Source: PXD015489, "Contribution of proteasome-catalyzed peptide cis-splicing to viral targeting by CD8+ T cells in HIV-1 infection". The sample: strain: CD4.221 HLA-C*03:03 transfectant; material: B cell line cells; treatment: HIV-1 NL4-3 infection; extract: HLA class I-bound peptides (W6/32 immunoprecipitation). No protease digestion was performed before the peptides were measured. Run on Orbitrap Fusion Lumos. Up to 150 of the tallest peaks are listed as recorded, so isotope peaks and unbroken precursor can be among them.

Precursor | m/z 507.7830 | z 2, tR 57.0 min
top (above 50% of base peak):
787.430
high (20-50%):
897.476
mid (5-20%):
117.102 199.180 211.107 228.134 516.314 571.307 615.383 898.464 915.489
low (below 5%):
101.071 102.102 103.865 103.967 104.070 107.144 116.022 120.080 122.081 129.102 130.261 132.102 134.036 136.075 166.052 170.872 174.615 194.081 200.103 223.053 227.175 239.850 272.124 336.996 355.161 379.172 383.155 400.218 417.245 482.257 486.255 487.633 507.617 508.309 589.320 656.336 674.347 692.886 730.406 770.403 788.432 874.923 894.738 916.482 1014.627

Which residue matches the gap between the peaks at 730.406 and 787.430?
The distance between the peaks is 57.024, which fits the residue mass of glycine (G), 57.021.

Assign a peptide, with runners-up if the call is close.
VQGDVVREL
Estimated confidence: near certain, 99%
Could also be: none found

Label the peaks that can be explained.
y1 +L: 132.102
y3 +RE: 417.245
y4 +V: 516.314
y5 +V: 615.383
y6 +D: 730.406
y7 +G: 787.430
y8 +Q: 915.489
b2 +VQ: 228.134
y3-NH3: 400.218
y7-NH3: 770.403
y8-H2O: 897.476
y8-NH3: 898.464
b2-NH3: 211.107
b4-NH3: 383.155
int. GDV: 272.124
imm(Q): 101.071
y7 13C: 788.432

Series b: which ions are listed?
b2.